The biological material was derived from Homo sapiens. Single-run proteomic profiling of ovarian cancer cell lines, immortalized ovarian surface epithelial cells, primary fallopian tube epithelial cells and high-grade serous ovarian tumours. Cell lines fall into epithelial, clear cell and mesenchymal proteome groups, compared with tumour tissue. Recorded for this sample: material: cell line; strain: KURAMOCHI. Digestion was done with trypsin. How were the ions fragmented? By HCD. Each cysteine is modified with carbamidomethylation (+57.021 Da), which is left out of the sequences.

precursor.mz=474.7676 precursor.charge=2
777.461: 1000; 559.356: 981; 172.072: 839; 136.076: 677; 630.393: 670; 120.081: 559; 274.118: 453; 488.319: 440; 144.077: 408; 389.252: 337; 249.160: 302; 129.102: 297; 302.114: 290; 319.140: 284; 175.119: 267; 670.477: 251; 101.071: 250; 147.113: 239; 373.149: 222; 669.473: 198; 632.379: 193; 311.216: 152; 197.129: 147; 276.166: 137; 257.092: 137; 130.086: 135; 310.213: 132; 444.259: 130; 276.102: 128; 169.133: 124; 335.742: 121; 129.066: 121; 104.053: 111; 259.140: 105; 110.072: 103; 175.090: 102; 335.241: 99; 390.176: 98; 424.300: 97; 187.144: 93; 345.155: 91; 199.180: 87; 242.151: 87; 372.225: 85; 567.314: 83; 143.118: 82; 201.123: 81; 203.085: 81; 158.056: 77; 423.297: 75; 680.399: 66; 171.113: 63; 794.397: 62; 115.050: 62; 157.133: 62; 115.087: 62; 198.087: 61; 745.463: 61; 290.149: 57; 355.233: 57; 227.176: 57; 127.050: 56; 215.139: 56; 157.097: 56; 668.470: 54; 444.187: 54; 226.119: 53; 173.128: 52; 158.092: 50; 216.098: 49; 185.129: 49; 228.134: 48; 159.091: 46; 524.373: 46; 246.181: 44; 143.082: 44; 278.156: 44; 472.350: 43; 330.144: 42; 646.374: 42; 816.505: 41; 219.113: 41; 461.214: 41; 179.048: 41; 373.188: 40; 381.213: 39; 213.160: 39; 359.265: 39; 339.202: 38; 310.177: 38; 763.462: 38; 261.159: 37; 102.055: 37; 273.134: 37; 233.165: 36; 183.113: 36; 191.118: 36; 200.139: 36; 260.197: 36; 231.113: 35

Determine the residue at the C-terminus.
Arginine [R].

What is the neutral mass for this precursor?
(m/z − 1.00728) × 2 = 947.521 Da.

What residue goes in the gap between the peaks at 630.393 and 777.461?
The gap equals 147.068 and corresponds to phenylalanine (F), which has a residue mass of 147.068.

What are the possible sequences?
[Carbamyl]-QFAAVLTR
How sure: secure

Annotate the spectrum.
Imm-Q = 101.071, internal-AA-CO = 115.087, Imm-F = 120.081, internal-AA = 143.082, internal-AV-CO = 143.118, a_1 = 144.077, y_1-NH3 = 158.092, internal-AV = 171.113, b_1 = 172.072, y_1 = 175.119, internal-LT-CO = 187.144, internal-FA-CO = 191.118, internal-LT-H2O = 197.129, internal-VL = 213.160, internal-LT = 215.139, internal-FA = 219.113, internal-AAV = 242.151, y_2-NH3 = 259.140, y_2 = 276.166, internal-FAA = 290.149, b_2-NH3 = 302.114, b_2 = 319.140, internal-AAVL = 355.233, y_3-NH3 = 372.225, b_3-NH3 = 373.149, y_3 = 389.252, b_3 = 390.176, b_4-NH3 = 444.187, b_4 = 461.214, y_4 = 488.319, y_5 = 559.356, y_6 = 630.393, y_7 = 777.461

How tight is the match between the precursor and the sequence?
Calculated m/z: 474.7667; error: +1.9 ppm.

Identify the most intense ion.
m/z 777.461: y_7, the last 7 residues (FAAVLTR), charge 1+.